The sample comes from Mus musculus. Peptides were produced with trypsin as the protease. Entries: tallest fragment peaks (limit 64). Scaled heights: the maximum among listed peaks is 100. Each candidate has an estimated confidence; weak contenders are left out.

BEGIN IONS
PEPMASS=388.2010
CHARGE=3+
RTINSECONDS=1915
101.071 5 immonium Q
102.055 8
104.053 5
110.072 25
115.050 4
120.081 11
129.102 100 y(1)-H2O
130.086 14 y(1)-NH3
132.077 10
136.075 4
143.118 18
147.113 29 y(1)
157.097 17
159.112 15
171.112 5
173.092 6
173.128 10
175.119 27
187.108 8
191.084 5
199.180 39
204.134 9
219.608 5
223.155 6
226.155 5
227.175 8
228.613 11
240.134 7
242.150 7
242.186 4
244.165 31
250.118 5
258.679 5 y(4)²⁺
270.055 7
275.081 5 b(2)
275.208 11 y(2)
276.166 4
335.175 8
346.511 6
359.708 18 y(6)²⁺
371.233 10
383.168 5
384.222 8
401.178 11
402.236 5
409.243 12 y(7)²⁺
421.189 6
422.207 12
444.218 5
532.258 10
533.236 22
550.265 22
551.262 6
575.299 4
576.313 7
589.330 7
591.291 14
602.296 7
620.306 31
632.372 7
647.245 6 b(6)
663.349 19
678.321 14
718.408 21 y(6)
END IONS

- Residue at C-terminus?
  Lysine, written K.

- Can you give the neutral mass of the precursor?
  Neutral mass = 3 × (m/z − 1.00728) = 1161.581 Da.

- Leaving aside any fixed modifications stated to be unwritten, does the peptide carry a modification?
  Yep: carbamidomethylation on C2.

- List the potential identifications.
  NC[Carbamidomethyl]AVSDLQKK, probability 99%

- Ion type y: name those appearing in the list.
  y1, y2, y4, y6 and y7.